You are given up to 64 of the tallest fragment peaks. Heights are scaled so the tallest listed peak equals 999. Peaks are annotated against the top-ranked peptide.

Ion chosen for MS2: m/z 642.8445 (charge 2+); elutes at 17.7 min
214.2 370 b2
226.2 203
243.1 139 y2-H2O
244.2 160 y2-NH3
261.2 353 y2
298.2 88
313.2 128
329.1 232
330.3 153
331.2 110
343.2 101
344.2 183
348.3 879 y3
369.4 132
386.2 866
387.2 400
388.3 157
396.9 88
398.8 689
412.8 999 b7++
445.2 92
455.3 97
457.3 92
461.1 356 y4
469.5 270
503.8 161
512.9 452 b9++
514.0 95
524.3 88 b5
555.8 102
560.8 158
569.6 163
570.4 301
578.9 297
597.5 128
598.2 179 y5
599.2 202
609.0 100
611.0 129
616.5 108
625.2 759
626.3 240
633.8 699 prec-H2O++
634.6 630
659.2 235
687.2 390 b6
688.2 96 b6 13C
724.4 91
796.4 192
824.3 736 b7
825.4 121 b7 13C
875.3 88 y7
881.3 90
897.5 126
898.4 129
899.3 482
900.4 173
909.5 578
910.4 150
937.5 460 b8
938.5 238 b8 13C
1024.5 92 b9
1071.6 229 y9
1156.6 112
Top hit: GRPVNYHISNK (prob. 99%)
Modified residues: none
Molecular formula: C56H89N19O16
Calculated monoisotopic mass: 1283.6735 Da
Matched intensity: 42%
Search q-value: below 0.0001
From protein: Uncharacterized ABC transporter ATP-binding protein YhaQ (yhaQ, C0SPB4)
Protein positions: 62-72
Observed mass: 1283.674 Da
Stretches of unproven order: G1-R2, P3-V4, N10-K11

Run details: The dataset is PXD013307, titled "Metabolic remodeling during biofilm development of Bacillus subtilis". Derived from Bacillus subtilis subsp. subtilis NCIB 3610 = ATCC 6051 = DSM 10. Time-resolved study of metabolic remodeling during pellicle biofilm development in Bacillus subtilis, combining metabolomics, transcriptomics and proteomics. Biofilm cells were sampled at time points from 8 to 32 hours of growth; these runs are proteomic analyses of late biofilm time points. Sample conditions: strain: NCIB 3610; material: pellicle biofilm cells; time: 32 h. Enzymatic digestion was performed using trypsin. Spectra were acquired by HCD fragmentation. Low-resolution MS/MS; allow 0.5 m/z on fragment masses.